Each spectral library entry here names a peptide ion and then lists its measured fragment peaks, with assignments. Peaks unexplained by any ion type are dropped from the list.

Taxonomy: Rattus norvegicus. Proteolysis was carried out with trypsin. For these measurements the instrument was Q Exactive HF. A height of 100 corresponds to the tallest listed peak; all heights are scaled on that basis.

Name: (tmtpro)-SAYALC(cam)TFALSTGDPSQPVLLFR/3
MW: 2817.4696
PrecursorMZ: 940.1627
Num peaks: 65
120.0807 21 imm F
136.0757 1 imm Y
169.1334 1 PV-CO internal
171.0762 3 ST-H2O internal
175.1188 6 y1
183.1126 1 LS-H2O internal
185.0919 1 PS internal
189.0867 1 ST internal
197.1283 2 PV internal
201.1232 1 LS internal
219.1126 1 FA internal
221.1283 2 TF-CO internal
244.0749 2 C(cam)T-H2O internal
249.1232 3 TF internal
262.0854 1 C(cam)T internal
295.1399 3 PSQ-H2O internal
305.1606 1 y2-NH3
305.2143 1 cleaved tag
310.2123 2 PVL internal
313.1504 4 PSQ internal
320.1603 2 TFA internal
322.1872 7 y2
361.1357 2 STGD internal
391.1433 1 C(cam)TF-H2O internal
392.2460 2 b1
409.1551 2 C(cam)TF internal
423.2964 1 PVLL internal
435.2708 6 y3
463.2834 4 b2
480.1909 1 C(cam)TFA internal
509.2715 1 PSQPV internal
548.3531 4 y4
598.3516 1 a3
622.3563 1 PSQPVL internal
626.3466 15 b3
669.3889 1 a4
697.3837 66 b4
727.4502 2 y6-NH3
744.4764 28 y6
782.4731 2 a5
810.4673 60 b5
855.5080 1 y7-NH3
872.5345 3 y7
942.4999 2 a6
959.5663 4 y8
970.4978 17 b6
1038.6094 1 y9-H2O
1039.5946 3 y9-NH3
1043.5516 1 a7
1053.5355 20 b7-H2O
1056.6194 100 y9
1071.5458 15 b7
1171.6469 8 y10
1190.6188 2 a8
1200.6038 14 b8-H2O
1218.6143 7 b8
1228.6682 20 y11
1289.6519 13 b9
1329.7164 13 y12
1398.7361 2 y13-H2O
1402.7360 3 b10
1416.7478 20 y13
1529.8311 7 y14
1600.8688 3 y15
1762.8608 2 b14
Posterior probability: 0.99